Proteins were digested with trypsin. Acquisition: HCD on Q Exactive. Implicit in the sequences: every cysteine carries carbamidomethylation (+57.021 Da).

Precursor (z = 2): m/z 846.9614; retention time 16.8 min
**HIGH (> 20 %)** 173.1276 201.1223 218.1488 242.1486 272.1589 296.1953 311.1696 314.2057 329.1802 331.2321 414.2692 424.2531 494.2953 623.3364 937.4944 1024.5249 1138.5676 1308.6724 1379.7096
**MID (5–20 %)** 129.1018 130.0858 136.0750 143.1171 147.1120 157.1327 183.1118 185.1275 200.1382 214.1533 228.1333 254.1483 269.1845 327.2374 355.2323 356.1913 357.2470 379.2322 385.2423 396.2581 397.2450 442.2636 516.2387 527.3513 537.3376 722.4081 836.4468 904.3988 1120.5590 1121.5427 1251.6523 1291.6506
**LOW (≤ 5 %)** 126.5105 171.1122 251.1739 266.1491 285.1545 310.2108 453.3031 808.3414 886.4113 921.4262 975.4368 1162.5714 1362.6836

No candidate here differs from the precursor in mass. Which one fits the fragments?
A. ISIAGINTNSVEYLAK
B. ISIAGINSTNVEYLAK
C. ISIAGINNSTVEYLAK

Option B: ISIAGINSTNVEYLAK.

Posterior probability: 99%
Identified fragments:
ion	m/z
y1-H2O	129.1018
y1-NH3	130.0858
imm Y	136.0750
internal-GI-CO	143.1171
y1	147.1120
internal-IA-CO	157.1327
internal-GI	171.1122
a2	173.1276
b2-H2O	183.1118
internal-IA	185.1275
y2-H2O	200.1382
b2	201.1223
y2	218.1488
internal-IN	228.1333
internal-IAG	242.1486
internal-SIA-H2O	254.1483
internal-SIA	272.1589
internal-GIN	285.1545
b3-H2O	296.1953
b3	314.2057
internal-SIAG	329.1802
y3	331.2321
internal-IAGI	355.2323
internal-AGIN	356.1913
a4	357.2470
b4	385.2423
a5	414.2692
b5-H2O	424.2531
b5	442.2636
y4	494.2953
b6-H2O	537.3376
y5	623.3364
y6	722.4081
y7	836.4468
y8	937.4944
y9	1024.5249
y10-H2O	1120.5590
y10-NH3	1121.5427
y10	1138.5676
y11	1251.6523
y12-NH3	1291.6506
y12	1308.6724
b13	1362.6836
y13	1379.7096